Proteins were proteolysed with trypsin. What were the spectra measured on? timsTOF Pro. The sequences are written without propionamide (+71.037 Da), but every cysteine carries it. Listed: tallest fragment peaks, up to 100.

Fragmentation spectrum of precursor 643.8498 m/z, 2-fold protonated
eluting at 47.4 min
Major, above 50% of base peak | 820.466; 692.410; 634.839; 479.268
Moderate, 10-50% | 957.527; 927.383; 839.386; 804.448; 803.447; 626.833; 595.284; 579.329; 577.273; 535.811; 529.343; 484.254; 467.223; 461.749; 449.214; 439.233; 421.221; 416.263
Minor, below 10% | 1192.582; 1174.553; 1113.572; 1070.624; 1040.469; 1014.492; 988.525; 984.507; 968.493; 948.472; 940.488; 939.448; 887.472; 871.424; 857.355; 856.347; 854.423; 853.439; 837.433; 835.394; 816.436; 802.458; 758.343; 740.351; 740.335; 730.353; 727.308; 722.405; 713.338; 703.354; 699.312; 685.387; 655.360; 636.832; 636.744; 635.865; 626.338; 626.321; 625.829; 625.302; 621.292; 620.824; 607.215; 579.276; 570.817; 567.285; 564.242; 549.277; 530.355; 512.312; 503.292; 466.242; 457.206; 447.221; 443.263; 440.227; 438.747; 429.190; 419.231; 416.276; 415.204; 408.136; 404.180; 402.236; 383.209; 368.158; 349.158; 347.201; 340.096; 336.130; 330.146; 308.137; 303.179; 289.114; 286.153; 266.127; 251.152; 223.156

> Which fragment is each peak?
int(IH-CO): 223.156
int(IH): 251.152
int(HQ): 266.127
y2-NH3: 286.153
y2: 303.179
y3: 416.263
int(HQY): 429.190
a4: 439.233
b4-H2O: 449.214
int(SIHQ): 466.242
b4: 467.223
y7++: 479.268
b8-NH3++: 484.254
y4-NH3: 512.312
y4: 529.343
y8++: 535.811
a5: 567.285
y9-NH3++: 570.817
b5-H2O: 577.273
y9++: 579.329
b5: 595.284
prec-H2O++: 634.839
y5: 692.410
a6: 730.353
b6-H2O: 740.335
b6: 758.343
y6-NH3: 803.447
y6-NH3 isotope: 804.448
y6: 820.466
b7: 871.424
y7-NH3: 940.488
y7: 957.527
b8: 984.507
y8: 1070.624

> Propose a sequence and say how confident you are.
ESIHQYLLQR 0.99

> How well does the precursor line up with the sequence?
Since the calculated m/z is 643.8462, the error works out to +5.6 ppm.

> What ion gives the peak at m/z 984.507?
The peak at m/z 984.507 is b8: the first 8 residues (ESIHQYLL), charge 1+.

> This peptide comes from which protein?
Puromycin-sensitive aminopeptidase (NPEPPS, P55786), residues 903 to 912.